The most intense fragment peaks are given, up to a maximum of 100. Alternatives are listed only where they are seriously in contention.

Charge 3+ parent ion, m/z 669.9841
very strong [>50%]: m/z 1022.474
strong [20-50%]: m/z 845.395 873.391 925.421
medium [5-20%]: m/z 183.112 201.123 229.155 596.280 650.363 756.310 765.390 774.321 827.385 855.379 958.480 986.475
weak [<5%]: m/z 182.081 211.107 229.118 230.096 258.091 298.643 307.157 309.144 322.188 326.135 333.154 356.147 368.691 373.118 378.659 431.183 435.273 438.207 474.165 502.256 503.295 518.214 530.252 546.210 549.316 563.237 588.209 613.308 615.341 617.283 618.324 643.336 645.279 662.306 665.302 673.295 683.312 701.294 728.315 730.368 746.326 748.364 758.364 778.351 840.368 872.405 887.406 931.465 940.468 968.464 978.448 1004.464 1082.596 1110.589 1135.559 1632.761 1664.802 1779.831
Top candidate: EVDNRC(+57.02)VIPC(+57.02)DTNIRF (near certain, 99%)
Mods: carbamidomethylation on C6 and carbamidomethylation on C10
Elemental formula: C83H134N26O28S2
Theoretical neutral mass: 2006.9302 Da
Precursor error: +0.1 ppm
Explained intensity: 79%
Bond coverage: 11 of 15
Protein match: Cytochrome c oxidase subunit 2 (ctc-2, P24894)
Protein positions: 140-155
Protein's organism: Caenorhabditis elegans
Precursor neutral mass: 2006.930 Da
Order not shown by the fragments: E1-V2, N4-C6, R15-F16
Labelled peaks: 201.123 is a2 | 211.107 is b2-18 | 229.118 is b2 | 230.096 is internal PC(+57.02)-28 | 258.091 is internal PC(+57.02) | 298.643 is b5-18^2 | 322.188 is y2 | 326.135 is b3-18 | 373.118 is internal PC(+57.02)D | 378.659 is b6-18^2 | 431.183 is internal NRC(+57.02) | 435.273 is y3 | 474.165 is internal PC(+57.02)DT | 530.252 is internal NRC(+57.02)V | 546.210 is internal DNRC(+57.02) | 549.316 is y4 | 588.209 is internal PC(+57.02)DTN | 596.280 is b5-18 | 650.363 is y5 | 701.294 is internal PC(+57.02)DTNI | 746.326 is a6 | 748.364 is y6-17 | 756.310 is b6-18 | 765.390 is y6 | 774.321 is b6 | 845.395 is a7 | 855.379 is b7-18 | 873.391 is b7 | 925.421 is y7 | 958.480 is a8 | 968.464 is b8-18 | 986.475 is b8 | 1004.464 is y8-18 | 1022.474 is y8 | 1135.559 is y9 | 1664.802 is y13 | 1779.831 is y14

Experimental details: Taxon: Caenorhabditis elegans. Recorded for this sample: strain: syp-4::ha(ie29); gfp::cosa-1(meIs8); genotype: HA-tagged SYP-4, GFP-tagged COSA-1; material: meiotic nuclei from germline; time: young adult (48 hours after L1); medium: peptone-enriched nematode growth medium with E. coli OP50; treatment: bait: anti-HA antibody (SYP-4::HA); extract: anti-HA immunoprecipitation, in-gel digestion. enzyme=chymotrypsin.